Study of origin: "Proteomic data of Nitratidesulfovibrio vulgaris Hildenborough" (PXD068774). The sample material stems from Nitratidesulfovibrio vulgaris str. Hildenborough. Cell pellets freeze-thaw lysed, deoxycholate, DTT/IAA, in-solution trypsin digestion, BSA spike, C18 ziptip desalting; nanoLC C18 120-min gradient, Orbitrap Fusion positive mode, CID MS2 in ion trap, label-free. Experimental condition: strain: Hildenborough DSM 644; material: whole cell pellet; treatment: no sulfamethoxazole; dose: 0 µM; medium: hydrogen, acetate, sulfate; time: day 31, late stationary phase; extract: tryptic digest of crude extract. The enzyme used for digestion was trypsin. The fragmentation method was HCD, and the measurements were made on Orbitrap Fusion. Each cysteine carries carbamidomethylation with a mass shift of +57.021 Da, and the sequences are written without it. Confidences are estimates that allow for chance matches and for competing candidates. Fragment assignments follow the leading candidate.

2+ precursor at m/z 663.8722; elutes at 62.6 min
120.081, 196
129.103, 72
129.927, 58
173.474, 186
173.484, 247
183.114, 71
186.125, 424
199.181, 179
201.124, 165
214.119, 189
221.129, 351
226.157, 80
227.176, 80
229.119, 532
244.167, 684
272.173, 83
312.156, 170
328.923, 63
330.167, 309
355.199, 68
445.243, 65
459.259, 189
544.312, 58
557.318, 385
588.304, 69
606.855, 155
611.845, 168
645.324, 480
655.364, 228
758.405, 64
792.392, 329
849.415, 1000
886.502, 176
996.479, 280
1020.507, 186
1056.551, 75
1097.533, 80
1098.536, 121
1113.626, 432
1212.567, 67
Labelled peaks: y2+ (244.167) | y4+ (445.243) | y5+ (544.312) | y7+ (758.405) | y8+ (886.502) | y11+ (1113.626) | y11++ (557.318) | y12++ (606.855) | b2+ (214.119) | y1-H2O+ (129.103) | y2-H2O+ (226.157) | a2+ (186.125) | parent-NH3++ (655.364)
Proposed sequence: NVGGLKDVVNSPK
ID confidence: firm, 99%
Formula: C57H99N17O19
Calculated mass: 1325.7303 Da
Source protein: Cell division protein FtsA (ftsA, Q728V2)
Species: Nitratidesulfovibrio vulgaris
Probably co-isolated: LDTFGFGESQPK [z=2] - b2+ (229.119) | b3+ (330.167) | y4+ (459.259) | y5+ (588.304) | y6+ (645.324) | y7+ (792.392) | y8+ (849.415) | y9+ (996.479) | y10+ (1097.533)